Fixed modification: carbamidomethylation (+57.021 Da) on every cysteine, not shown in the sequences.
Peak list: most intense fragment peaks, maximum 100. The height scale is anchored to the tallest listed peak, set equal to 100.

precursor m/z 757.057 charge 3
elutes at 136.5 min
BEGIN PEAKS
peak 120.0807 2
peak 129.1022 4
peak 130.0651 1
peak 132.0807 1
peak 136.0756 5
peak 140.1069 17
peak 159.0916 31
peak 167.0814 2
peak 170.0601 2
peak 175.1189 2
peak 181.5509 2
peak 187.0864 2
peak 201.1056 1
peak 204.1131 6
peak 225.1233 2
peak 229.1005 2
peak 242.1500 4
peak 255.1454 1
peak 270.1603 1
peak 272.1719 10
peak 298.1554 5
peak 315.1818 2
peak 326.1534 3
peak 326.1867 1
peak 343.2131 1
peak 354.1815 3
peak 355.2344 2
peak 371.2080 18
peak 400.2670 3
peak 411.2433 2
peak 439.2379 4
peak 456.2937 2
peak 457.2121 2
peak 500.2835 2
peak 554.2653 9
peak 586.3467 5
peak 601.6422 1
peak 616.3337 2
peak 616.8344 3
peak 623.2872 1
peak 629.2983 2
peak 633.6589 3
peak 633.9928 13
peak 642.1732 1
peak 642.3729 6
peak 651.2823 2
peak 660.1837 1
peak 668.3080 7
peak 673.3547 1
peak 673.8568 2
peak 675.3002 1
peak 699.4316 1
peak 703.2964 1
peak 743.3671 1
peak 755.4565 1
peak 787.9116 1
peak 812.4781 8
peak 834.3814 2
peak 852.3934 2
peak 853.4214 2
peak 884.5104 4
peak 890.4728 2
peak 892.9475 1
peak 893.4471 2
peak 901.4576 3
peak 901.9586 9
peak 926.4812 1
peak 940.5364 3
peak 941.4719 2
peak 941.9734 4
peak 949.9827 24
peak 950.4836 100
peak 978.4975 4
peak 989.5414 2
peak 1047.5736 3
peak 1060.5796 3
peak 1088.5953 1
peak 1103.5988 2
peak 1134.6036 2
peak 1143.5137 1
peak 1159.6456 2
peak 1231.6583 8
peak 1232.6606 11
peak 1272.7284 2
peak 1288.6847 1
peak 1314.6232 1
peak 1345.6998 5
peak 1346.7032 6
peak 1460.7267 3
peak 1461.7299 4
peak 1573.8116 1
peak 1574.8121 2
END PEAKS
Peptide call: WK(prop)PPMIDNPSYQGIWKPR
Match probability: 0.90
Molecular formula: C107H157N27O26S
Calculated mass: 2268.1514 Da
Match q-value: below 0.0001
Protein's organism: Homo sapiens
Precursor neutral mass: 2268.149 Da
Order taken from the database: W1-K2, P4-M5, Q12-G13
Fragment assignments:
136.08 immonium Y
159.09 immonium W
175.12 y1
255.15 y2-17
272.17 y2
326.15 int. PPM
343.21 a2
354.18 b2-17
371.21 b2
400.27 y3
439.24 int. PPMI
457.21 int. PMID
554.27 int. PPMID
586.35 y4
616.33 y10^2
616.83 y10^2+i
633.66 y16^3
668.31 int. PPMIDN
673.35 y11^2
673.86 y11^2+i
699.43 y5
884.51 y7
892.95 y15-17^2
893.45 y15-17^2+i
901.46 y15^2
941.47 y16-17^2
941.97 y16-17^2+i
949.98 y16^2
1047.57 y8
1134.60 y9
1231.66 y10
1232.66 y10+i
1345.70 y11
1346.70 y11+i
1460.73 y12
1461.73 y12+i
1573.81 y13
1574.81 y13+i

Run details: The study's record names Escherichia coli and Homo sapiens. Experimental condition: strain: A549; material: cells; treatment: 4% formaldehyde fixation; dose: 1 mM labeling reagent; time: 30 min labeling; medium: Ham's F-12K with 10% FBS. Digestion of the proteins employed trypsin. Fragmentation: HCD; instrument: Orbitrap Eclipse.